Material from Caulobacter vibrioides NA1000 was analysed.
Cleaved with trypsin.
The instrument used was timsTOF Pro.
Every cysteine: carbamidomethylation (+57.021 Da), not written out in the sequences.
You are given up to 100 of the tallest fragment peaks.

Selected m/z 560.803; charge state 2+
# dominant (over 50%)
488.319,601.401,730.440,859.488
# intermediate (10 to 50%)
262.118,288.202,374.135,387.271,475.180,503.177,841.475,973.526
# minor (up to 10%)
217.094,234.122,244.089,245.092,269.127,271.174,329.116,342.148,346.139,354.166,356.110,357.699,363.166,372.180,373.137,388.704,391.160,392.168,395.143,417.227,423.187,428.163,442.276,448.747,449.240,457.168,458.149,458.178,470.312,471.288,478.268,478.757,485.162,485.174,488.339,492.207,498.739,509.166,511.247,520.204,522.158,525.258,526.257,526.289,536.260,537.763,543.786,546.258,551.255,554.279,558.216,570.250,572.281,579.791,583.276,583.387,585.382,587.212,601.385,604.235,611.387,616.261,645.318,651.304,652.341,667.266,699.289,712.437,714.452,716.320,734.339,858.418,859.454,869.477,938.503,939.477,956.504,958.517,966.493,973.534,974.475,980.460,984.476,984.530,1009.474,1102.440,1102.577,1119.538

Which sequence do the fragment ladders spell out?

The precursor appears at m/z 560.803 with charge 2+; its neutral mass is 1119.591 Da.

y series, reading in from the C-terminus, initial value water plus a proton (19.018):
y2 288.202: +269.184 = a gap that fits L/I + R (order open)
y3 387.271: +99.069 = V
y4 488.319: +101.048 = T
y5 601.401: +113.082 = L/I
y6 730.440: +129.039 = E
y7 859.488: +129.048 = E
y8 973.534: +114.046 = N
Mass difference, last y ion to MH+: 147.06 = F

b-ion series, N-terminus onward, starting at 1.007 (a proton):
b2 262.118: +261.111 = a gap that fits F + N (order open)
b3 391.160: +129.042 = E
b4 520.204: +129.044 = E
b6 734.339: +214.135 = a gap that fits L/I + T (order open)
Last b -> MH+ - H2O (whole peptide): 368.25 = residues left unassigned

So far the sequence reads FNEELTV<269.184>, with masses in place of the unread parts. Read L as L or I.

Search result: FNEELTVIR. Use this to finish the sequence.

Gap 269.184 -> IR (269.185)
Calculated mass 1119.592 Da; observed 1119.591 Da.

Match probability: 0.99
Ions assigned:
234.122,a2
245.092,b2-NH3
262.118,b2
271.174,y2-NH3
288.202,y2
363.166,a3
373.137,int(NEE)
374.135,b3-NH3
387.271,y3
391.160,b3
470.312,y4-H2O
471.288,y4-NH3
478.268,y8-H2O^2
478.757,y8-NH3^2
488.319,y4
492.207,a4
503.177,b4-NH3
520.204,b4
583.387,y5-H2O
601.401,y5
616.261,b5-NH3
712.437,y6-H2O
716.320,b6-H2O
730.440,y6
734.339,b6
841.475,y7-H2O
859.488,y7
956.504,y8-NH3
973.534,y8